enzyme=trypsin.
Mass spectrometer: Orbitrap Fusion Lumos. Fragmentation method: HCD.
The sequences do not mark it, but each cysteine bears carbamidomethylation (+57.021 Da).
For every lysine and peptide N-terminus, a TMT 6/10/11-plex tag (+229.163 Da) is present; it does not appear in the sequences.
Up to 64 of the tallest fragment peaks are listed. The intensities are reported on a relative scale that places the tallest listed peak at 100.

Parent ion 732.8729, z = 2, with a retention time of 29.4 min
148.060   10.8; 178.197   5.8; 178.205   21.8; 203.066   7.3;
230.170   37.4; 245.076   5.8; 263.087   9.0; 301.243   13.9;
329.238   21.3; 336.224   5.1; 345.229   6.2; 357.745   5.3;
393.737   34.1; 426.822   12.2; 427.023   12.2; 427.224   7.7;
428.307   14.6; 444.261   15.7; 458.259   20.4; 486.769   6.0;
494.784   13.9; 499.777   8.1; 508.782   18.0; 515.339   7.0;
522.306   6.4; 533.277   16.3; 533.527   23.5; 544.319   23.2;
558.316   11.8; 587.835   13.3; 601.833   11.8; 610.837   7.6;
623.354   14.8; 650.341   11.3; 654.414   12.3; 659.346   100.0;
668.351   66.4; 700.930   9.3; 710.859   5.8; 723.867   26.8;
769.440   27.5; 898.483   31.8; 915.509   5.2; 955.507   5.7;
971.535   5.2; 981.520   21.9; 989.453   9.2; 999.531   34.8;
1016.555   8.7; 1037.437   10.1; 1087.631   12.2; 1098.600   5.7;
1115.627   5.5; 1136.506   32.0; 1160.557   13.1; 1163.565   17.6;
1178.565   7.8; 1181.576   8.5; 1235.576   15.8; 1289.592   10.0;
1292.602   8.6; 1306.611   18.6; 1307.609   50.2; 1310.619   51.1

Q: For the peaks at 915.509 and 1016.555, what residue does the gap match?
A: The interval measures 101.046 and matches threonine (T), residue mass 101.048.

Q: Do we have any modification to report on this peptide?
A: No, there is none to report.

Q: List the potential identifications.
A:
#1 VVSRDETVSDE: 99%

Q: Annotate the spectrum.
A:
y1	148.060
internal SD	203.066
whole tag	230.170
y2-H2O	245.076
y2	263.087
a1	301.243
b1	329.238
b5(2+)	393.737
b2	428.307
b6(2+)	458.259
b7-H2O(2+)	499.777
b7(2+)	508.782
b3	515.339
b8(2+)	558.316
b9(2+)	601.833
b10-H2O(2+)	650.341
b4-NH3	654.414
b10(2+)	659.346
parent-H2O(2+)	723.867
b5-NH3	769.440
b6-NH3	898.483
b6	915.509
b7-NH3	999.531
b7	1016.555
y9	1037.437
a8	1087.631
b8-NH3	1098.600
b8	1115.627
y10	1136.506

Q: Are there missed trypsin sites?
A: 1 (after R4).

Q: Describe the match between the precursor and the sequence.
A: Calculated m/z 732.8726 implies an error of +0.4 ppm.

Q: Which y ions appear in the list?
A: y1, y2, y9 and y10.